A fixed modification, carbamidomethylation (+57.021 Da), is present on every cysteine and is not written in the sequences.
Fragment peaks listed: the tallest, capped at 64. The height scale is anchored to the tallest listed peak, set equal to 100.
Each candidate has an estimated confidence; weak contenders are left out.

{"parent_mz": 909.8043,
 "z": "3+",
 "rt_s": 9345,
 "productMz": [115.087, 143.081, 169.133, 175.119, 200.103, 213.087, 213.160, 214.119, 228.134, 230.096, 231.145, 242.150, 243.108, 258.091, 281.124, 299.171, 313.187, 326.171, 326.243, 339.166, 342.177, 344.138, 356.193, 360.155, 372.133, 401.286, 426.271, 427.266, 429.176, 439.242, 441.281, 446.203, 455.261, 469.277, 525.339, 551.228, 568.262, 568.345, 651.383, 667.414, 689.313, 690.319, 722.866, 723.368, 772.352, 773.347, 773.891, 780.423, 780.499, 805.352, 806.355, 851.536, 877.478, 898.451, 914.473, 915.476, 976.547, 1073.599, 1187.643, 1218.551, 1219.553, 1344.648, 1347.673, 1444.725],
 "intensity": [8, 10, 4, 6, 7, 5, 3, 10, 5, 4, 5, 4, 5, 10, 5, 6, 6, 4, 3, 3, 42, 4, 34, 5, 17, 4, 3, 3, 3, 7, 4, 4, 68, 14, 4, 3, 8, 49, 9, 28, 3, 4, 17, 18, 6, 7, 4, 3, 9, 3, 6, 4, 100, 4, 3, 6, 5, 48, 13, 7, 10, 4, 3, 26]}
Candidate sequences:
* [+43.0058]-VAQLIVIASDETPCNPVPESYLIR, 0.90
Modified residues: carbamylation on the N-terminus; Molecular formula: C120H195N31O39S; Calculated monoisotopic mass: 2726.3949 Da; Matched intensity: 74%; Bond coverage: 18 of 23; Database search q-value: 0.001; Source protein: Cartilage intermediate layer protein 1 (CILP, O75339)
Peak labels: 175.12 = y1; 401.29 = y3; 651.38 = y5; 780.42 = y6; 877.48 = y7; 439.24 = y7++; 976.55 = y8; 1073.60 = y9; 1187.64 = y10; 1347.67 = y11; 1444.73 = y12; 722.87 = y12++; 143.08 = b1; 214.12 = b2; 342.18 = b3; 455.26 = b4; 568.35 = b5; 667.41 = b6; 780.50 = b7; 851.54 = b8; 115.09 = a1; 427.27 = a4; 200.10 = int. AQ; 213.16 = int. IV; 230.10 = int. PC-CO; 242.15 = int. QL; 258.09 = int. PC; 313.19 = int. AQL; 326.17 = int. VPE; 326.24 = int. LIV; 372.13 = int. PCN; 426.27 = int. AQLI; 723.37 = y12++ isotope

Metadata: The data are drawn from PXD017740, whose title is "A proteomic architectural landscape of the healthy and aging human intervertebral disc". The sample was prepared from Homo sapiens. Sample details: material: intervertebral disc; extract: 4M guanidine hydrochloride extract, tryptic peptides; fraction: high pH reversed-phase fraction 2. Protease used: trypsin. Instrument: Orbitrap Fusion Lumos, HCD.